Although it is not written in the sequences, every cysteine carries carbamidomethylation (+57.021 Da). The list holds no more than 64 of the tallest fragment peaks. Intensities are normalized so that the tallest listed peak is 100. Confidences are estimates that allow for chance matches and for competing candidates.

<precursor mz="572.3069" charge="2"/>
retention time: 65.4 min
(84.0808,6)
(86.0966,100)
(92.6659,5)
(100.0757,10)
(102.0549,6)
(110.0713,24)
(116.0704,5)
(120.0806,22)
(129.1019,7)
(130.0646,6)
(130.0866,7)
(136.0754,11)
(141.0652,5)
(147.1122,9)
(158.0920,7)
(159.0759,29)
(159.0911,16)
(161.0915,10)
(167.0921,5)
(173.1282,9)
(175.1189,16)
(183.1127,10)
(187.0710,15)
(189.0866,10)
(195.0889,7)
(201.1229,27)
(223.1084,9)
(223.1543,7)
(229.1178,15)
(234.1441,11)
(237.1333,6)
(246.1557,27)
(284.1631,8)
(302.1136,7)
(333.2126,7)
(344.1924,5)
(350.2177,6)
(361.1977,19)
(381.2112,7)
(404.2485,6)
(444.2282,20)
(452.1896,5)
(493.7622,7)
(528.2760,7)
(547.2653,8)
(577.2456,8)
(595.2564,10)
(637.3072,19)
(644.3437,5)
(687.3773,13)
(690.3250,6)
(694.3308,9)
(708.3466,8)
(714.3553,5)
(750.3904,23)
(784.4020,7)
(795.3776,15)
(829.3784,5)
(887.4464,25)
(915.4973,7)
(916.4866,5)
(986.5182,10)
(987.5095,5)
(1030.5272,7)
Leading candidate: LDLS(+27.99)PWASVK
Chance of being right: 75%
Other possibilities: none of these (confidence 25%)
Measured neutral mass: 1142.599 Da
Peak assignments: 84.0808 is Imm-K-NH3 | 86.0966 is Imm-L/I | 129.1019 is y(1)-H2O+ | 130.0866 is y(1)-NH3+ | 147.1122 is y(1)+ | 159.0911 is Imm-W | 201.1229 is a(2)+ | 229.1178 is b(2)+ | 333.2126 is y(3)+ | 344.1924 is y(6)++ | 404.2485 is y(4)+ | 687.3773 is y(6)+ | 784.4020 is y(7)-H2O+ | 915.4973 is y(8)+ | 1030.5272 is y(9)+

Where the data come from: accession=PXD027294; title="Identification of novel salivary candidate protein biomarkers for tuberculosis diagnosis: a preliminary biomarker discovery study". Species: Homo sapiens. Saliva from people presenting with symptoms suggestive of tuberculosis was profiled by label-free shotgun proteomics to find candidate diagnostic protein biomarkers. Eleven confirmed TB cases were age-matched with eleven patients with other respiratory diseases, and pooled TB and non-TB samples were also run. The sample: material: saliva. Protease used: trypsin. Instrument and fragmentation method: Q Exactive, HCD.